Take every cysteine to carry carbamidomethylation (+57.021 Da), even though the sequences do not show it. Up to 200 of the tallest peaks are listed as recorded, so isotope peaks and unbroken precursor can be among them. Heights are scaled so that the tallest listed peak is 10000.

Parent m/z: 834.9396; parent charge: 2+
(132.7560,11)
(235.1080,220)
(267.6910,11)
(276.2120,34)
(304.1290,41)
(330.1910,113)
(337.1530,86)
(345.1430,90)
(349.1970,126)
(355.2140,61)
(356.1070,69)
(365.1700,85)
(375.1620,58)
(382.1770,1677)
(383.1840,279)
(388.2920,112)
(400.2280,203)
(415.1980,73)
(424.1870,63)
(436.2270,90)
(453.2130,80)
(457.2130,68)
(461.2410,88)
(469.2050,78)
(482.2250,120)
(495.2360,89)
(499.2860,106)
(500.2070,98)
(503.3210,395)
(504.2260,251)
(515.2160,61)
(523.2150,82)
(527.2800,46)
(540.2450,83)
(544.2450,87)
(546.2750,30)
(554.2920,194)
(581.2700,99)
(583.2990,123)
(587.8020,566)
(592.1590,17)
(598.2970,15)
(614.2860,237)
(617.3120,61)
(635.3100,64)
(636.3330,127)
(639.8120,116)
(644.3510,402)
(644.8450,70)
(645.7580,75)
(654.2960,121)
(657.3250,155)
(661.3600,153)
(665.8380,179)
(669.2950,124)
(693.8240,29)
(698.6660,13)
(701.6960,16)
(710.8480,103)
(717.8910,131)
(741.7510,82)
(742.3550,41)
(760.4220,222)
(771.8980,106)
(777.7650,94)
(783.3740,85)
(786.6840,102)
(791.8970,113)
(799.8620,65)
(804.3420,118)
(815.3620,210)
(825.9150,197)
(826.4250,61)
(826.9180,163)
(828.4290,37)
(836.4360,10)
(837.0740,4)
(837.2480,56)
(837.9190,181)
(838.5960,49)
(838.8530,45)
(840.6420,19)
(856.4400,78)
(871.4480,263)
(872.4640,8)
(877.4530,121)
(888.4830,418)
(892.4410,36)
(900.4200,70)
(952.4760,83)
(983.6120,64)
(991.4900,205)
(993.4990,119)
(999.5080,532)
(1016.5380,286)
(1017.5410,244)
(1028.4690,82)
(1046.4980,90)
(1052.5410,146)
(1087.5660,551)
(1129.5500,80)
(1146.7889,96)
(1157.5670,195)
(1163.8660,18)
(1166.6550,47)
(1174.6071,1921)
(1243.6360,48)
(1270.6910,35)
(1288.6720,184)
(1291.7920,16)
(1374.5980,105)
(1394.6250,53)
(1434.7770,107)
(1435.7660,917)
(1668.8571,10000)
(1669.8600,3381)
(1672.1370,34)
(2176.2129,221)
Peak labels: y3 388.2920, y4 503.3210, y6 760.4220, y7 888.4830, y8 1016.5380, y9 1087.5660, y10 1174.6071, y10^2+ 587.8020, y11^2+ 644.3510, y12 1434.7770, y12^2+ 717.8910, b2 235.1080, b3 382.1770, y7-NH3 871.4480, y7-NH3^2+ 436.2270, y8-NH3 999.5080, parent 1668.8571, SAQQ internal 415.1980, b3 isotope 383.1840, y8 isotope 1017.5410, parent isotope 1669.8600
Proposed sequence: SFFISAQQEQDLKK
Certainty: near certain, 99%
Alternatives: none
Error: +7.6 ppm; Explained intensity: 70%; Bonds covered: 9 of 13; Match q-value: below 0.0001; Protein's organism: Flavobacterium johnsoniae; Order not fixed by the main ion series: S1-F2, E9-Q10, L12-K14

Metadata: Species sampled: Flavobacterium johnsoniae. The proteins underwent trypsin digestion. Instrument used: timsTOF Pro.